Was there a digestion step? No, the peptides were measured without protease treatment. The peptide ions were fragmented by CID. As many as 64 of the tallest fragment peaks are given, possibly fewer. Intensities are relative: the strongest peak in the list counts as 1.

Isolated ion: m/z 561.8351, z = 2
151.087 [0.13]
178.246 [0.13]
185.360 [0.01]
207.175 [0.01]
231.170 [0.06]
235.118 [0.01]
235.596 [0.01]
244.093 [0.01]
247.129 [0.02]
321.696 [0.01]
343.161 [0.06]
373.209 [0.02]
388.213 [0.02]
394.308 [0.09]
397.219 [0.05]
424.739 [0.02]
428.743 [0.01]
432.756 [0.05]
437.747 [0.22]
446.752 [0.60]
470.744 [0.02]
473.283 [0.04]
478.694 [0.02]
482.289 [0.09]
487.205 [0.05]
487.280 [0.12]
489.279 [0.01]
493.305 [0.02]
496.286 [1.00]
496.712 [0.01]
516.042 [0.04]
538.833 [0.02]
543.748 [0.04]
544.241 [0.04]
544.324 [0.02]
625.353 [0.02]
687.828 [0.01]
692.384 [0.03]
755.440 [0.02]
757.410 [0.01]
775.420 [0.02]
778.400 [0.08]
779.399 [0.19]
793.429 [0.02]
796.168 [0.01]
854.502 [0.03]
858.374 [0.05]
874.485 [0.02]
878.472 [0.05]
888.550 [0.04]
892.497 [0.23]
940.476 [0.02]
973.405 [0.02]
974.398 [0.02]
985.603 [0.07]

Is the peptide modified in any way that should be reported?
Negative.

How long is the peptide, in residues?
A total of 10 residues.

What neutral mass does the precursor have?
1121.656 Da. Working: subtract the proton mass 1.00728 from the m/z, then multiply by 2.

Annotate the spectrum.
ion	m/z
y2 +VL	231.170
y8	888.550
y9 +P	985.603
y9²⁺	493.305
b2 +HP	235.118
b6	692.384
b7 +T	793.429
b7²⁺	397.219
b8 +V	892.497
b8²⁺	446.752
b9²⁺ +V	496.286
b3-H2O	373.209
b7-H2O	775.420
b7-H2O²⁺	388.213
b8-H2O	874.485
b8-H2O²⁺	437.747
b9-H2O²⁺	487.280

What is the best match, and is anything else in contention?
* HPRTSITVVL: confident, 99%

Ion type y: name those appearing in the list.
y2, y8 and y9.